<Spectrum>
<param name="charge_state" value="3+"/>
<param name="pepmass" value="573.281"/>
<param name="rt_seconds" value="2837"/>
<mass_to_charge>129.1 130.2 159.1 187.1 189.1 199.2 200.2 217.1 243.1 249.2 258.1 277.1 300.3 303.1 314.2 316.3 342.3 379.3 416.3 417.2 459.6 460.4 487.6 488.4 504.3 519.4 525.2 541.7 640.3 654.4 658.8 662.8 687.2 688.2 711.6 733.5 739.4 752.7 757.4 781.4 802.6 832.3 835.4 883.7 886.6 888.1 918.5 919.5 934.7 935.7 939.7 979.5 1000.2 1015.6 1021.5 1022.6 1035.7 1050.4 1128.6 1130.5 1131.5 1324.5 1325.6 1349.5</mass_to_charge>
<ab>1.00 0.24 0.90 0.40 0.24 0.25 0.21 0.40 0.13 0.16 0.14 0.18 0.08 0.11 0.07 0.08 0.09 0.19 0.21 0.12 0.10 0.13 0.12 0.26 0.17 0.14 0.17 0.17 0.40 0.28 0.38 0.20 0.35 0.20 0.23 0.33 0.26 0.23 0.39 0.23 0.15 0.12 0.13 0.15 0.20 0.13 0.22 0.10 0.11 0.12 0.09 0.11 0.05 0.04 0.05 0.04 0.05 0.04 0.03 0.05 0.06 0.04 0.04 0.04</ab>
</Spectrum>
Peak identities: 525.2 = y4, 640.3 = y5, 739.4 = y6, 886.6 = y7, 1015.6 = y8, 1130.5 = y9, 1324.5 = y11, 662.8 = y11^2, 711.6 = y12^2, 832.3 = b8, 979.5 = b9, 129.1 = y1-18, 258.1 = y2-17
Sequence: AKPPPPDEFVDCFQK
Assignment confidence: confident, 99%
Lower-ranked matches: none found
Modifications: none; Molecular formula: C79H116N18O23S; Explained intensity: 25%; Bonds covered: 8 of 14; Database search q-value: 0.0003; Taxon: Mus musculus; Observed mass: 1716.821 Da; Order not shown by the fragments: A1-P3, C12-K15

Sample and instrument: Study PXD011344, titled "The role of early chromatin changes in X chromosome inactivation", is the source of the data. The origin of the sample is Mus musculus. Experimental condition: strain: TX1072 female embryonic stem cell line or derived clone; material: embryonic stem cell nuclear extract; extract: anti-FLAG immunoprecipitation, on-bead digest. Enzyme used for proteolysis: trypsin. The instrument in this experiment was Orbitrap Fusion; ions were fragmented by HCD. The fragment scans are low resolution (about ±0.5 m/z).